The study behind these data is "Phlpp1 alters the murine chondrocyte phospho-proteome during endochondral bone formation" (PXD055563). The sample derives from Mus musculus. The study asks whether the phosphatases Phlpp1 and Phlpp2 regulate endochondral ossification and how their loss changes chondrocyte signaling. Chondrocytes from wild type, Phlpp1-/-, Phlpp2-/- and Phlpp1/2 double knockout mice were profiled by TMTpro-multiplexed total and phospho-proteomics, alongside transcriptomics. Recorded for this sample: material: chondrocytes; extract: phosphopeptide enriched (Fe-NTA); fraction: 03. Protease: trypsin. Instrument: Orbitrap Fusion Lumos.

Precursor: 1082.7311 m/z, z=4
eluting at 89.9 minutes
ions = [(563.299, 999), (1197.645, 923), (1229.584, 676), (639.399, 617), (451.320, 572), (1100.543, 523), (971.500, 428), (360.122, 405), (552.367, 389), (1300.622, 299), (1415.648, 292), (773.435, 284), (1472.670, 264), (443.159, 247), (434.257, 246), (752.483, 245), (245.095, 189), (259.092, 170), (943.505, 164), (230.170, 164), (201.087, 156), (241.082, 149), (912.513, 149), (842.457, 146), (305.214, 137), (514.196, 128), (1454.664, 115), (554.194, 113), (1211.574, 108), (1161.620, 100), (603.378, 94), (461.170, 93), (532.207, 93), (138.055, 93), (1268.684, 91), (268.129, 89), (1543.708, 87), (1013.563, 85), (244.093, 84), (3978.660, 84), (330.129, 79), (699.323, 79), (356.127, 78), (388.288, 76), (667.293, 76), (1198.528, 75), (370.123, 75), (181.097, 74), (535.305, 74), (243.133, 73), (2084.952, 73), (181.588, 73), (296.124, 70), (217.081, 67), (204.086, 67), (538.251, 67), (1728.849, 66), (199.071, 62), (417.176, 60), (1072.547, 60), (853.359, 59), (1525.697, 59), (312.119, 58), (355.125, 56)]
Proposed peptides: {"(tmtpro)-EEPLS(ph)EEEADGAELEAEEEEPM(ox)DTAPSTC(cam)LSTK(tmtpro)": "almost certain"}
Mods: a TMTpro tag on the N-terminus, phosphorylation on S5, oxidation on M22, carbamidomethylation on C29 and a TMTpro tag on K33
Precursor mass error: +0.3 ppm
Matched intensity: 78%
Bond coverage: 13 of 32
Organism: Mus musculus
Order taken from the database: P3-L4, S5-E7, E8-E20, P21-T24, P26-S27
Peaks accounted for:
199.071 internal DT-H2O
201.087 internal EA
217.081 internal DT
241.082 internal EE-H2O
243.133 internal EL
244.093 internal ADG
245.095 internal PM(ox)
259.092 internal EE
305.214 intact tag
312.119 internal EEA-H2O
330.129 internal EEA
360.122 internal PM(ox)D
434.257 b1
451.320 y1
461.170 internal PM(ox)DT
532.207 internal PM(ox)DTA
535.305 a2
552.367 y2
563.299 b2
639.399 y3
752.483 y4
773.435 b4
842.457 b5-H3PO4
912.513 y5
971.500 b6-H3PO4
1013.563 y6
1100.543 b7-H3PO4
1197.645 y8
1198.528 b7
1229.584 b8-H3PO4
1268.684 y9
1300.622 b9-H3PO4
1415.648 b10-H3PO4
1472.670 b11-H3PO4
1543.708 b12-H3PO4
1728.849 y13